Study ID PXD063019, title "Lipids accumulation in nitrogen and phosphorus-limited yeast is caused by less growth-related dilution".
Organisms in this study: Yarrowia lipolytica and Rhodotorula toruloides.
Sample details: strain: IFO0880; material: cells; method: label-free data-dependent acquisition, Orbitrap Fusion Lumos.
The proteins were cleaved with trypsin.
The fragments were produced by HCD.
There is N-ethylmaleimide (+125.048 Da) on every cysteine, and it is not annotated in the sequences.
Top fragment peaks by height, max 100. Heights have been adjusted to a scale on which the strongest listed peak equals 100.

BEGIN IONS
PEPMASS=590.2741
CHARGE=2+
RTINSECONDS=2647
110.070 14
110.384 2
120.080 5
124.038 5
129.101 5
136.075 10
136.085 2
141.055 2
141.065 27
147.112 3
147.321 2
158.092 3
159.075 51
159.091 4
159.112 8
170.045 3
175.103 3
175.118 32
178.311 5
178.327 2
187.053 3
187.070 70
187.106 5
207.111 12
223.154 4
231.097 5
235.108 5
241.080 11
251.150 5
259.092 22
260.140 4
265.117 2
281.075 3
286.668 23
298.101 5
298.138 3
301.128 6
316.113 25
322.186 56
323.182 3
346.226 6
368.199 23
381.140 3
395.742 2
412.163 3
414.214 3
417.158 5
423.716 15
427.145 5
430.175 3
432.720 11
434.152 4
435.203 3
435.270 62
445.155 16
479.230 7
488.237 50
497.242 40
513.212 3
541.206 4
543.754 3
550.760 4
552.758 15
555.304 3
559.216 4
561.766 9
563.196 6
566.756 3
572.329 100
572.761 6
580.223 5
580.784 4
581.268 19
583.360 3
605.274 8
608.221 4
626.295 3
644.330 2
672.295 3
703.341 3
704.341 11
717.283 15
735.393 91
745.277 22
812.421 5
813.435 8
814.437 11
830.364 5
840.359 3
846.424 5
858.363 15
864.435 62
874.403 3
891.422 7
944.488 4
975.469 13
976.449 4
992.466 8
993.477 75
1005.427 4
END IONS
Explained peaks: 110.07 immonium H, 120.08 immonium F, 136.08 immonium Y, 158.09 y1-NH3, 159.08 a2, 175.12 y1, 187.07 b2, 223.15 internal-HI-CO, 231.10 internal-EE-CO, 241.08 internal-EE-H2O, 251.15 internal-HI, 259.09 internal-EE, 286.67 y4²⁺, 298.10 b3-H2O, 301.13 internal-YH, 316.11 b3, 322.19 y2, 368.20 y5²⁺, 412.16 internal-EYH-H2O, 414.21 internal-YHI, 417.16 a4, 423.72 y6-H2O²⁺, 427.15 b4-H2O, 430.18 internal-EYH, 432.72 y6²⁺, 435.27 y3, 445.16 b4, 488.24 y7-H2O²⁺, 497.24 y7²⁺, 552.76 y8-H2O²⁺, 555.30 y4-NH3, 559.22 internal-EEYH, 561.77 y8²⁺, 572.33 y4, 580.22 a5, 581.27 precursor-H2O²⁺, 608.22 b5, 717.28 a6, 735.39 y5, 745.28 b6, 830.36 a7, 846.42 y6-H2O, 858.36 b7, 864.44 y6, 975.47 y7-H2O, 976.45 y7-NH3, 993.48 y7, 1005.43 b8
Proposed peptide: GEEEYHIFR
Probability: 99%
Modifications: none
Theoretical neutral mass: 1178.5356 Da
Cleavages seen: 8 of 8
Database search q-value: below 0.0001
Neutral mass: 1178.534 Da
Termini: one end was not made by the enzyme
Order taken from the database: none